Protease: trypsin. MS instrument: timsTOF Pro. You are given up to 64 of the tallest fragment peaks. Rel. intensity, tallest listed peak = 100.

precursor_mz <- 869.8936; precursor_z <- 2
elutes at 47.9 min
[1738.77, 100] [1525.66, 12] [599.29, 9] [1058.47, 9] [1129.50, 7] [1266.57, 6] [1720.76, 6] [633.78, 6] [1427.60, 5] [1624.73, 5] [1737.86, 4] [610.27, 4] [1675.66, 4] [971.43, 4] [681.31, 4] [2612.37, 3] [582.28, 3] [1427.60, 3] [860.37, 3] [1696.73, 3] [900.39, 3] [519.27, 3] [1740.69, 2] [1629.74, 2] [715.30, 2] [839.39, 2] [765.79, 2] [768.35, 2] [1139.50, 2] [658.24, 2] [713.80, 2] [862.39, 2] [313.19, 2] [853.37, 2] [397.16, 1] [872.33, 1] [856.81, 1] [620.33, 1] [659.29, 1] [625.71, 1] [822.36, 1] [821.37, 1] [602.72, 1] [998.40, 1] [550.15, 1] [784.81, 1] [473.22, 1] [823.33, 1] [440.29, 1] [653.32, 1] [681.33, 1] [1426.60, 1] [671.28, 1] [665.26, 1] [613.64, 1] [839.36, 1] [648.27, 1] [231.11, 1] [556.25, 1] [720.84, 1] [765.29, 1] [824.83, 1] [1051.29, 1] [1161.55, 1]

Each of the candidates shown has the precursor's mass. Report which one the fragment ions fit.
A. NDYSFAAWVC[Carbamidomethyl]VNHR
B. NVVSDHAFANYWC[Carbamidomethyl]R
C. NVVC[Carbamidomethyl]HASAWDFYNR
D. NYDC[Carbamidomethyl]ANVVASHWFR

C fits best.

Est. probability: 99%
Matched peaks: 313.19 b3, 397.16 VC[Carbamidomethyl]H internal, 473.22 b4, 556.25 y9-H2O^2+, 582.28 y4-NH3, 599.29 y4, 610.27 b5, 633.78 y10^2+, 653.32 a6, 681.31 b6, 713.80 y11^2+, 768.35 b7, 821.37 b8-H2O, 822.36 b8-NH3, 839.39 b8, 900.39 y6, 971.43 y7, 1058.47 y8, 1129.50 y9, 1266.57 y10, 1426.60 y11, 1525.66 y12, 1624.73 y13, 1738.77 p